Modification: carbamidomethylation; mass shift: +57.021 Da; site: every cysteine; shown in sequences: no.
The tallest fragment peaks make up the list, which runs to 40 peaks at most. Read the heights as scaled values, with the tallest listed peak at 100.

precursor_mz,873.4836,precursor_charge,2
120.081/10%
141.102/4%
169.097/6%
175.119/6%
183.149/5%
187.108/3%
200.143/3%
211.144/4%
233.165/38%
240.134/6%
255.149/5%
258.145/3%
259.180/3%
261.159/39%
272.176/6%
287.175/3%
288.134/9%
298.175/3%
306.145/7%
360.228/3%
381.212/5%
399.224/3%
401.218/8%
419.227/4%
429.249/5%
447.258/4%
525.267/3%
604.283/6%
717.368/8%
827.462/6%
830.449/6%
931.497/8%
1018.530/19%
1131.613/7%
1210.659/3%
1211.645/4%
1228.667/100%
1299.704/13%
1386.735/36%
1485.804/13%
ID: FLVSAPLSTIINWER (prob. 0.99)
Molecular formula: C82H128N20O22
Theoretical neutral mass: 1744.9512 Da
Precursor mass error: +0.8 ppm
Bond coverage: 11 of 14
Precursor neutral mass: 1744.953 Da
Stretches of unproven order: F1-L2, N12-E14
Explained peaks: y1 (175.119) | y4 (604.283) | y5 (717.368) | y6 (830.449) | y7 (931.497) | y8 (1018.530) | y9 (1131.613) | y10 (1228.667) | y11 (1299.704) | y12 (1386.735) | y13 (1485.804) | b2 (261.159) | b3 (360.228) | b4 (447.258) | y10-18 (1210.659) | y10-17 (1211.645) | b4-18 (429.249) | a2 (233.165) | int(AP-28) (141.102) | int(AP) (169.097) | int(PL-28) (183.149) | int(VS) (187.108) | int(PL) (211.144) | int(VSA-18) (240.134) | int(VSA) (258.145) | int(PLS) (298.175) | int(PLST) (399.224) | immonium F (120.081)

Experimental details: Biological source: Homo sapiens. Conditions of this sample: clinical group: histologically normal; time: adult; material: CD4+ T cells; extract: basic reversed-phase peptide fractionation; method: basic reversed-phase fractionation, LTQ Orbitrap Elite; fraction: 04. Fragmented by HCD.